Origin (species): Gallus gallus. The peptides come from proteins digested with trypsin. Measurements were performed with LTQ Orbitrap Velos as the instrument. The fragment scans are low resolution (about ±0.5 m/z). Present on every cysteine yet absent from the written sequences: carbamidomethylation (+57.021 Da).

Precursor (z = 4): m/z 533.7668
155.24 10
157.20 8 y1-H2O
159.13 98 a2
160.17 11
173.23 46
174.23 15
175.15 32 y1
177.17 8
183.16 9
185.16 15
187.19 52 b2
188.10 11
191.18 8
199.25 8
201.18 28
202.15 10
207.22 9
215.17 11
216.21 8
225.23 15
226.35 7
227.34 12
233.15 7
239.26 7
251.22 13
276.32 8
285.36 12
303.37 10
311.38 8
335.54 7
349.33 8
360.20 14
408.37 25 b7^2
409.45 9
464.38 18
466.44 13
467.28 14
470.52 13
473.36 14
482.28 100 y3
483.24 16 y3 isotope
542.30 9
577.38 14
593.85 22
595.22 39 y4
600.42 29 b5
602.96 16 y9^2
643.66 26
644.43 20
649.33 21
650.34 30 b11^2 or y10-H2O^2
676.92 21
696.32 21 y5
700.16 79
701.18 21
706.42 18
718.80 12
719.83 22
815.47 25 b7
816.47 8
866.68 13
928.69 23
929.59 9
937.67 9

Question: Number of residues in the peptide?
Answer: The peptide is 17 residues long.

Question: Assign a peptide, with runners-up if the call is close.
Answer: SVQREQSLHSFHTLFCR, probability 0.99

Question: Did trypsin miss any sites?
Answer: 1, located after R4.

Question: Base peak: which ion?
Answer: At m/z 482.28: y3, corresponding to the last 3 residues (FCR), charge 1+.

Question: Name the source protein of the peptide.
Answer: [histone H3]-lysine(27) N-trimethyltransferase (EZH1, A0A1D5PTZ6), residues 288 to 304 (not unique: other genes encoding it, 1).